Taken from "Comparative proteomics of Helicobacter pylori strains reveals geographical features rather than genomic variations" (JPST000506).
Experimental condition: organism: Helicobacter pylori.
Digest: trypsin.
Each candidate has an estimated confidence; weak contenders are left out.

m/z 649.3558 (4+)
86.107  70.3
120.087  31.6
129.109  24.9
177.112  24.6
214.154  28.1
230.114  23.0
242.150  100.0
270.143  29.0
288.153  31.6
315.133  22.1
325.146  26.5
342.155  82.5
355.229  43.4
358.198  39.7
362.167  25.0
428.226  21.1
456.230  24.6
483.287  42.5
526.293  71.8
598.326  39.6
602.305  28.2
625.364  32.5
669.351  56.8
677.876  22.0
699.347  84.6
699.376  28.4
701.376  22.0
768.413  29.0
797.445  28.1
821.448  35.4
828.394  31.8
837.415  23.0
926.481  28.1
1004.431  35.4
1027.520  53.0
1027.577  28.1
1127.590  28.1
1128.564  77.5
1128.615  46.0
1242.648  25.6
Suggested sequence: (+57.02)-IALQNAVSVSSLLLTTEATVHEIK, 40%
Precursor neutral mass: 2593.394 Da
Matched peaks:
* 526.293 = y4+
* 625.364 = y5+
* 797.445 = y7+
* 926.481 = y8+
* 1027.520 = y9+
* 1128.564 = y10+
* 677.876 = y12++
* 821.448 = y15++
* 242.150 = b2+
* 355.229 = b3+
* 483.287 = b4+
* 1127.590 = b11+
* 214.154 = a2+
* 270.143 = internal SSL-H2O
* 288.153 = internal SSL